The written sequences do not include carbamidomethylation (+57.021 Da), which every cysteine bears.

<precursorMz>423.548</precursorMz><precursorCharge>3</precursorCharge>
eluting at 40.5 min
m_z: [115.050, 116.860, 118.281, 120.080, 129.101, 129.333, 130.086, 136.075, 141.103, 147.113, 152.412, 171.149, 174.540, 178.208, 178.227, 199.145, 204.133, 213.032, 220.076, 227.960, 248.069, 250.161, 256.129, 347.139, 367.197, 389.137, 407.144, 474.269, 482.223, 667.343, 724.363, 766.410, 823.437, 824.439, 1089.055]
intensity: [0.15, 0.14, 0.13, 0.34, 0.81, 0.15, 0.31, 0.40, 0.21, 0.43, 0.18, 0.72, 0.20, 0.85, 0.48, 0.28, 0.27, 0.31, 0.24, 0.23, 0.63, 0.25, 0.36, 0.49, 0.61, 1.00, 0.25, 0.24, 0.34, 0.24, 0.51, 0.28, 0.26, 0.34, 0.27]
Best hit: SCVVVK[GG]DYGK (almost certain, 99%)
Mods: a diglycine remnant of ubiquitin on K6
Molecular formula: C54H89N15O18S
Monoisotopic mass: 1267.6231 Da
Explained intensity: 41%
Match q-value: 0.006
Peptide ends: one end was not made by the enzyme
Order not shown by the fragments: S1-C2
Labelled peaks: y1 147.11, y2 204.13, y3 367.20, y4 482.22, y5 724.36, y6 823.44, b2 248.07, b3 347.14, y1-18 129.10, y1-17 130.09, a2 220.08, imm. Y 136.08

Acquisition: This one is from Homo sapiens. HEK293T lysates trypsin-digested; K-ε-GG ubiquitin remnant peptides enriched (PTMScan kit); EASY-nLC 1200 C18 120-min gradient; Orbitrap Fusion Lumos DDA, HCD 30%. Sample conditions: strain: HEK293T; material: cells; genotype: mysterin RING finger mutant (H4014N) overexpression; extract: K-ε-GG ubiquitin remnant peptide enrichment. Proteins were cut into peptides with trypsin. Setup: Orbitrap Fusion Lumos, HCD.